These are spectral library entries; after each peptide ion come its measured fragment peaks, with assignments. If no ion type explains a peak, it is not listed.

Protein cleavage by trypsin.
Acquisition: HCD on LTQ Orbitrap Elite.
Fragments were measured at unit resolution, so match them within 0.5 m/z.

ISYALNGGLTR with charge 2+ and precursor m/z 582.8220
136.05 <79> immonium Y; 173.08 <48> a(2); 175.16 <19> y(1); 201.21 <41> b(2); 346.22 <38> b(3)-H2O; 364.23 <18> b(3); 417.22 <26> b(4)-H2O; 435.23 <26> b(4); 482.98 <24> y(9)++; 503.35 <48> y(5)
520.31 <16> a(5); 573.95 <79> parent-H2O++; 617.34 <100> y(6); 618.30 <23> y(6) M+1; 730.53 <82> y(7); 731.40 <29> y(7) M+1; 801.52 <83> y(8); 802.50 <24> y(8) M+1; 964.51 <62> y(9); 965.59 <27> y(9) M+1
1051.58 <59> y(10); 1052.56 <33> y(10) M+1
Probability: 0.99

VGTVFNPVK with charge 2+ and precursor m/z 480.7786
120.02 <6> immonium F; 129.09 <32> a(2); 147.11 <28> y(1); 157.13 <27> b(2); 240.19 <26> b(3)-H2O; 246.23 <5> y(2); 258.13 <17> b(3); 329.21 <5> a(4); 339.19 <13> b(4)-H2O; 343.27 <47> y(3)
352.41 <10> y(6)++; 357.22 <5> b(4); 440.29 <8> y(4)-NH3; 457.29 <22> y(4); 471.98 <45> parent-H2O++; 600.41 <14> b(6)-H2O; 604.40 <100> y(5); 605.39 <31> y(5) M+1; 703.49 <46> y(6); 704.51 <19> y(6) M+1
804.51 <29> y(7); 805.53 <13> y(7) M+1; 843.51 <22> y(8)-H2O; 861.53 <82> y(8); 862.53 <38> y(8) M+1
Probability: 0.99

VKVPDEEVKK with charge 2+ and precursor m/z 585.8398
129.07 <64> y(1)-H2O; 147.18 <8> y(1); 228.16 <52> b(2); 309.25 <11> b(3)-H2O; 327.22 <40> b(3); 374.32 <5> y(3); 472.47 <17> y(8)++; 536.43 <16> y(9)++; 632.36 <7> y(5); 747.37 <5> y(6)
797.47 <4> b(7); 826.40 <5> y(7)-H2O; 844.52 <100> y(7); 845.50 <38> y(7) M+1; 943.55 <42> y(8); 944.55 <18> y(8) M+1
Probability: 0.99

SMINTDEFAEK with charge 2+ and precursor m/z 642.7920
120.11 <19> immonium F; 129.10 <7> y(1)-H2O; 147.11 <11> y(1); 191.05 <74> a(2); 219.08 <77> b(2); 276.20 <6> y(2); 314.18 <5> b(3)-H2O; 332.09 <11> b(3); 347.23 <12> y(3); 468.39 <13> y(8)-H2O++
494.31 <14> y(4); 533.83 <17> y(9)++; 623.38 <13> y(5); 738.39 <20> y(6); 839.44 <35> y(7); 840.52 <17> y(7) M+1; 935.45 <11> y(8)-H2O; 936.44 <26> y(8)-NH3; 937.39 <8> y(8)-NH3 M+1; 953.48 <100> y(8)
954.50 <38> y(8) M+1; 1048.58 <5> y(9)-H2O; 1049.56 <10> y(9)-NH3; 1066.59 <58> y(9); 1067.56 <26> y(9) M+1
Probability: 0.99

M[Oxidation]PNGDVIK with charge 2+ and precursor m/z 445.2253
129.08 <32> y(1)-H2O; 130.13 <44> y(1)-NH3; 147.11 <94> y(1); 217.14 <6> a(2); 245.11 <10> b(2); 260.21 <42> y(2); 341.08 <58> b(3)-H2O; 359.02 <100> b(3); 360.17 <5> b(3) M+1; 371.85 <48> y(7)++
436.48 <21> parent-H2O++; 474.31 <5> y(4); 531.31 <33> y(5); 532.34 <8> y(5) M+1; 612.26 <5> b(6)-H2O; 613.28 <6> b(6)-NH3; 628.40 <8> y(6)-NH3; 630.27 <15> b(6); 645.43 <36> y(6); 646.41 <10> y(6) M+1
742.43 <58> y(7)
Probability: 0.99